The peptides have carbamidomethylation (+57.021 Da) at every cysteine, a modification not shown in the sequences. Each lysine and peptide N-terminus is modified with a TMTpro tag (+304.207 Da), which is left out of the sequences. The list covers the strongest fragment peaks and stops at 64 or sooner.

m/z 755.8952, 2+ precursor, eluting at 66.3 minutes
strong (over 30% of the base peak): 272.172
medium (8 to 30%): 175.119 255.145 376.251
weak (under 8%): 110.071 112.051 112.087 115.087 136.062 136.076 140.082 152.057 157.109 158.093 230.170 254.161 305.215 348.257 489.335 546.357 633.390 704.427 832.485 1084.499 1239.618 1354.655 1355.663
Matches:
* ALGSAQYEDPR (prob. 0.99)
Mods: only the fixed ones | Theoretical neutral mass: 1509.7748 Da | Share of listed intensity explained: 88% | Species: Homo sapiens
Fragment matches: [(112.09, "immonium R-NH3"), (136.08, "immonium Y"), (157.11, "y1-H2O"), (158.09, "y1-NH3"), (175.12, "y1"), (254.16, "y2-H2O"), (255.15, "y2-NH3"), (272.17, "y2"), (305.22, "cleaved tag"), (348.26, "a1"), (376.25, "b1"), (489.34, "b2"), (546.36, "b3"), (633.39, "b4"), (704.43, "b5"), (832.49, "b6"), (1239.62, "b9")]

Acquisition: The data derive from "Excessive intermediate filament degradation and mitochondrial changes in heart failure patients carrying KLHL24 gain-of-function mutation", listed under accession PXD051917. Derived from Homo sapiens. The sample was digested using trypsin. Note that the data were acquired on Orbitrap Exploris 480 with HCD fragmentation.